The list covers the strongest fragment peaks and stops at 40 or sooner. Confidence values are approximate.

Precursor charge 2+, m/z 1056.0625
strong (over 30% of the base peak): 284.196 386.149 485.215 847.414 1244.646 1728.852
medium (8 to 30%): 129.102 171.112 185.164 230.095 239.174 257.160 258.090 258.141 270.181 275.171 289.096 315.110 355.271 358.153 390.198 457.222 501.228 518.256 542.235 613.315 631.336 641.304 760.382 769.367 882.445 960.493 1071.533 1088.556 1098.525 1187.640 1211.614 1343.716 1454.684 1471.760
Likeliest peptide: LGLVPC[Carbamidomethyl]GAVGVQLSEIQDQK, almost certain
Modified residues: carbamidomethylation on C6 | Formula: C91H155N25O30S | Calculated monoisotopic mass: 2110.1092 Da | Intensity explained: 79% | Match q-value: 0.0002
Interpreted peaks: 129.102 (y1-H2O) | 171.112 (b2) | 230.095 (internal PC[Carbamidomethyl]-CO) | 257.160 (y2-H2O) | 258.090 (internal PC[Carbamidomethyl]) | 270.181 (internal GLV) | 275.171 (y2) | 284.196 (b3) | 289.096 (internal C[Carbamidomethyl]GA) | 315.110 (internal PC[Carbamidomethyl]G) | 386.149 (internal PC[Carbamidomethyl]GA) | 390.198 (y3) | 485.215 (internal PC[Carbamidomethyl]GAV) | 501.228 (y4-NH3) | 518.256 (y4) | 542.235 (internal PC[Carbamidomethyl]GAVG) | 631.336 (y5) | 760.382 (y6) | 847.414 (y7) | 960.493 (y8) | 1071.533 (y9-NH3) | 1088.556 (y9) | 1244.646 (y11) | 1343.716 (y12) | 1471.760 (y14) | 1728.852 (y16)

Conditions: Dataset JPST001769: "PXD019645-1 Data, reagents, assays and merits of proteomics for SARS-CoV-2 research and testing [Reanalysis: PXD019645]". The proteins had been digested by trypsin. Which instrument? Orbitrap Fusion Lumos.